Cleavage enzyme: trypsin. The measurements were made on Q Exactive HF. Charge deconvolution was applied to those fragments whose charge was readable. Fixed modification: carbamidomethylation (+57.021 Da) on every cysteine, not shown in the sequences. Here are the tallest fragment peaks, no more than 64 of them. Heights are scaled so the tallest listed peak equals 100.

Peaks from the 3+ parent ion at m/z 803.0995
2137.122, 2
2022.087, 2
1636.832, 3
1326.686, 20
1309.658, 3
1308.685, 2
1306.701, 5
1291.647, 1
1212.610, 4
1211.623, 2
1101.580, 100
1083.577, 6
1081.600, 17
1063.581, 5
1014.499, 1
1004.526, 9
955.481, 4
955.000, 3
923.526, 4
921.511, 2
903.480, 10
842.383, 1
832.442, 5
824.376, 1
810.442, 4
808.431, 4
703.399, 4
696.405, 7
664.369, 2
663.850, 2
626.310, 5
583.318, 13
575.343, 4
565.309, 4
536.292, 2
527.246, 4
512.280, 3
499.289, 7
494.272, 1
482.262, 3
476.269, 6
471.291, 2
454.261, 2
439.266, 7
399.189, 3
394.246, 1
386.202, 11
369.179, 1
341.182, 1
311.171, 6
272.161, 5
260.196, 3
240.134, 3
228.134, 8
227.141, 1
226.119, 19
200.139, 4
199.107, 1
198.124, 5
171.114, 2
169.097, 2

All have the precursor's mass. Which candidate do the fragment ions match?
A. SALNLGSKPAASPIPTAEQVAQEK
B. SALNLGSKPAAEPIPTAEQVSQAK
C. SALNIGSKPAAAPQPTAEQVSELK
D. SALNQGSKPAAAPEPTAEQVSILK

Which one? C, SALNIGSKPAAAPQPTAEQVSELK.

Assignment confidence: confident, 99%
What each peak is:
260.196 y2
476.269 y4
575.343 y5
703.399 y6
832.442 y7
903.480 y8
1004.526 y9
1101.580 y10
1326.686 y12
663.850 y12(2+)
1636.832 y16
955.000 y19(2+)
2022.087 y20
272.161 b3
386.202 b4
499.289 b5
1081.600 b12
1306.701 b14
1083.577 y10-H2O
1211.623 y11-H2O
1212.610 y11-NH3
1308.685 y12-H2O
1309.658 y12-NH3
369.179 b4-NH3
482.262 b5-NH3
626.310 b7-NH3
921.511 b10-H2O
1063.581 b12-H2O
471.291 a5
169.097 int. PA
171.114 int. IG
198.124 int. PQ-CO
199.107 int. PT
200.139 int. LN-CO
226.119 int. PQ
228.134 int. LN
240.134 int. PAA
311.171 int. PAAA
399.189 int. PTAE
527.246 int. PTAEQ